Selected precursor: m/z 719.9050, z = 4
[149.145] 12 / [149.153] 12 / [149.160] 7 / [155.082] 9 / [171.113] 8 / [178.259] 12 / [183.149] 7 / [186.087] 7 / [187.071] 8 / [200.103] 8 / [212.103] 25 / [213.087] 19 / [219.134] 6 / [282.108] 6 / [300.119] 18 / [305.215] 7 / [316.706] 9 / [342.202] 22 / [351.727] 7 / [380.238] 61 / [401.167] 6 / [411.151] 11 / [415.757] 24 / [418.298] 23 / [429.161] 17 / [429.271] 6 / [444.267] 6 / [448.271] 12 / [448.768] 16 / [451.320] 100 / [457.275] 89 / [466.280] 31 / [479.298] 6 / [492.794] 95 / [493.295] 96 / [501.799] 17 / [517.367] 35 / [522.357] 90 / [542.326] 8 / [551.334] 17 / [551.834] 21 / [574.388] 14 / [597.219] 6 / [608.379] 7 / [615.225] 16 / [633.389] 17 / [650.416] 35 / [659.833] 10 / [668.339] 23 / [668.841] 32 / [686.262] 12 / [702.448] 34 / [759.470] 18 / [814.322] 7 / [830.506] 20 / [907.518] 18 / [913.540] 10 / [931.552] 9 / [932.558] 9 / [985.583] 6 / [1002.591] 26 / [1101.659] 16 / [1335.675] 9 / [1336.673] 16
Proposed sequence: [+304.2071]-LVGQGATAVLLDVPDSEGEAQAK[+304.2071]
Assignment confidence: 99%
PTMs: a TMTpro tag on the N-terminus and a TMTpro tag on K23
Elemental formula: C113[13C]14H212N28[15N]4O42
Calculated monoisotopic mass: 2875.5788 Da
Explained intensity: 46%
Bonds covered: 14 of 22
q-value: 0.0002
Neutral mass: 2875.591 Da
Order not fixed by the main ion series: L10-V13, P14-E17, G18-A20
Fragment ions: 282.11 -> int(PDS-H2O), 300.12 -> int(PDS), 305.22 -> whole tag, 342.20 -> int(LLD), 418.30 -> b1, 429.16 -> int(PDSE), 451.32 -> y1, 517.37 -> b2, 522.36 -> y2, 574.39 -> b3, 615.23 -> int(PDSEGE), 633.39 -> y3-NH3, 650.42 -> y3, 659.83 -> y10-NH3^2+, 668.34 -> y10^2+, 668.84 -> y10^2+ M+1, 702.45 -> b4, 759.47 -> b5, 830.51 -> b6, 907.52 -> y6, 913.54 -> b7-H2O, 931.55 -> b7, 932.56 -> b7 M+1, 1002.59 -> b8, 1101.66 -> b9, 1335.68 -> y10

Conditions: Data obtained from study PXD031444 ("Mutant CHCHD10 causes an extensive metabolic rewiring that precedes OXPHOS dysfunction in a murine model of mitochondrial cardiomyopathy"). The sample originates from Mus musculus. Sample details: material: heart. Protease: trypsin. Tandem mass spectra were obtained on Orbitrap Fusion Lumos by means of HCD fragmentation.